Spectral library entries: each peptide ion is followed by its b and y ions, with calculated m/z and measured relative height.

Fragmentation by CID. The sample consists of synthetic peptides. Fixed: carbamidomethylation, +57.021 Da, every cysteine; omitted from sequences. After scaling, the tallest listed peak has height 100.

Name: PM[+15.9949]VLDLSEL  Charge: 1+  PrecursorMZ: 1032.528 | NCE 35
344.164:17 <b3+>
457.248:33 <b4+>
461.261:4 <y4+>
572.275:89 <b5+>
576.288:4 <y5+>
685.359:59 <b6+>
689.372:3 <y6+>
772.391:42 <b7+>
788.440:18 <y7+>
901.434:100 <b8+>
935.475:4 <y8+>

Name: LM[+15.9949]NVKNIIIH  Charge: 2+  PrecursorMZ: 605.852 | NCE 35
261.127:6 <b2+>
269.161:29 <y2+>
375.170:8 <b3+>
382.245:10 <y3+>
474.238:25 <b4+>
475.793:17 <y8++>
495.329:8 <y4+>
528.318:17 <b9++>
549.310:8 <y9++>
716.376:4 <b6+>
737.467:13 <y6+>
829.460:13 <b7+>
836.535:4 <y7+>
942.544:40 <b8+>
950.578:19 <y8+>
1055.628:100 <b9+>

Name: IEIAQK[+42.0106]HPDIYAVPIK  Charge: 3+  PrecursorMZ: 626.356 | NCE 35
243.134:12 <b2+>
356.218:3 <b3+>
357.250:2 <y3+>
508.295:2 <y9++>
576.824:3 <y10++>
661.877:6 <y11++>
725.906:8 <y12++>
760.909:26 <b13++>
809.435:2 <b14++>
817.967:100 <y14++>
862.478:1 <b7+>
882.488:13 <y15++>
1015.582:2 <y9+>

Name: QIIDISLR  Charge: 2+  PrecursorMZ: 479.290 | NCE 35
242.150:2 <b2+>
288.203:2 <y2+>
358.719:6 <y6++>
375.235:21 <y3+>
470.261:100 <b4+>
488.319:6 <y4+>
603.346:9 <y5+>
716.430:6 <y6+>

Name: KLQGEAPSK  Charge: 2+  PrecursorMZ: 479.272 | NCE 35
147.113:19 <y1+>
234.145:11 <y2+>
242.186:19 <b2+>
278.658:4 <b5++>
331.198:41 <y3+>
358.682:7 <y7++>
370.245:19 <b3+>
402.235:74 <y4+>
406.219:26 <b8++>
415.224:56 <y8++>
427.266:15 <b4+>
531.277:22 <y5+>
556.309:48 <b5+>
588.299:63 <y6+>
627.346:52 <b6+>
716.357:63 <y7+>
724.399:11 <b7+>
811.431:48 <b8+>
829.441:100 <y8+>